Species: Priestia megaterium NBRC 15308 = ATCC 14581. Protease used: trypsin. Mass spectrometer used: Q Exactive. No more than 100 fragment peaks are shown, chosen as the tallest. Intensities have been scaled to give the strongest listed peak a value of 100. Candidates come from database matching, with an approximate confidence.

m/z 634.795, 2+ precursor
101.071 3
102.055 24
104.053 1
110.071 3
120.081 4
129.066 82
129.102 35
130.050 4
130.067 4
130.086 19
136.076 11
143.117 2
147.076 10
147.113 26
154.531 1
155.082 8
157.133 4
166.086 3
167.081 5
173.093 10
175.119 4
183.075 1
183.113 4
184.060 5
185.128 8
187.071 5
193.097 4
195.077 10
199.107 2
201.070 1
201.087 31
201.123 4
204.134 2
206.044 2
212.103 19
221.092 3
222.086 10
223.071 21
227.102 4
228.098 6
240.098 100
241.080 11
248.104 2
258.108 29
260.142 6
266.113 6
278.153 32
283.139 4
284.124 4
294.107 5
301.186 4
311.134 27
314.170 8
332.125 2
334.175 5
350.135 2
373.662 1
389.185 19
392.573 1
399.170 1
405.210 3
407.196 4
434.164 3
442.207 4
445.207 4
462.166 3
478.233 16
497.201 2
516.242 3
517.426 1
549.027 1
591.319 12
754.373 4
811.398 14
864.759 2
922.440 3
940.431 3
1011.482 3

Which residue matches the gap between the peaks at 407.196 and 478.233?
The residue matching the gap of 71.037 is alanine (A), residue mass 71.037.

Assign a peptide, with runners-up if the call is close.
EQAEGYLAEMK (near certain)

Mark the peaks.
ion	m/z
y_1 +K	147.113
y_2 +M	278.153
y_3 +E	407.196
y_4 +A	478.233
y_5 +L	591.319
y_7 +GY	811.398
y_9 +AE	1011.482
b_2 +EQ	258.108
y_1-18	129.102
y_1-17	130.086
y_2-18	260.142
y_3-18	389.185
y_8-18	922.440
b_2-18	240.098
b_2-17	241.080
b_3-18	311.134
b_5-18	497.201
a_1	102.055
int LA-28	157.133
int AE-28	173.093
int AE-18	183.075
int LA	185.128
int EG	187.071
int GY-28	193.097
int AE	201.087
int GY	221.092
int LAE	314.170
int AEM	332.125
int GYL	334.175
int EGY	350.135
int GYLA	405.210
immonium Q	101.071
immonium M	104.053
immonium Y	136.076

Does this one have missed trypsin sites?
No, none.